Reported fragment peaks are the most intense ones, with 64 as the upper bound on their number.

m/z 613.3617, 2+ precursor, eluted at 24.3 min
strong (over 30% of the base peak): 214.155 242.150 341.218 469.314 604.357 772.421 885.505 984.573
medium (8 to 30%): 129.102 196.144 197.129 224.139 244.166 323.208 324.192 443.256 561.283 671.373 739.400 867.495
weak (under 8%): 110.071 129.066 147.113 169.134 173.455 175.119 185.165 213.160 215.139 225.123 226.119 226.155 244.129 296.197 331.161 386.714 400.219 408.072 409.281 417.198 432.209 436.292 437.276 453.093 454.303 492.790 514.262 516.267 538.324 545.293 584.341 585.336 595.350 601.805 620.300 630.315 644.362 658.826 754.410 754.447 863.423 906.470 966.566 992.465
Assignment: QIVLTSDKPPK, probability 99%
Formula: C55H96N14O17 | Monoisotopic mass: 1224.7078 Da | Precursor error: +0.9 ppm | Cleavages seen: 9 of 10 | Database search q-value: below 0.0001 | Precursor neutral mass: 1224.709 Da
Assigned peaks: 129.102 [y1-H2O], 147.113 [y1], 185.165 [int IV-CO], 197.129 [int LT-H2O], 213.160 [int IV], 214.155 [a2], 215.139 [int LT], 224.139 [b2-H2O], 225.123 [b2-NH3], 226.155 [y2-H2O], 242.150 [b2], 244.129 [int DK], 244.166 [y2], 323.208 [b3-H2O], 324.192 [b3-NH3], 331.161 [int SDK], 341.218 [b3], 386.714 [y7^2], 417.198 [int LTSD], 432.209 [int TSDK], 436.292 [b4-H2O], 437.276 [b4-NH3], 443.256 [b8^2], 454.303 [b4], 469.314 [y4], 492.790 [y9^2], 538.324 [b5-NH3], 584.341 [y5], 604.357 [precursor-H2O^2], 671.373 [y6], 739.400 [b7-H2O], 754.410 [y7-H2O], 772.421 [y7], 867.495 [b8-H2O], 885.505 [b8], 966.566 [y9-H2O], 984.573 [y9]

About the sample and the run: Organisms in this study: Sulfurospirillum multivorans and Sulfurospirillum cavolei NBRC 109482. Sample details: material: cells; extract: crude extract, short SDS gel cleanup. Protein cleavage by trypsin. Peptides were fragmented with HCD and the spectra were recorded on Orbitrap Fusion.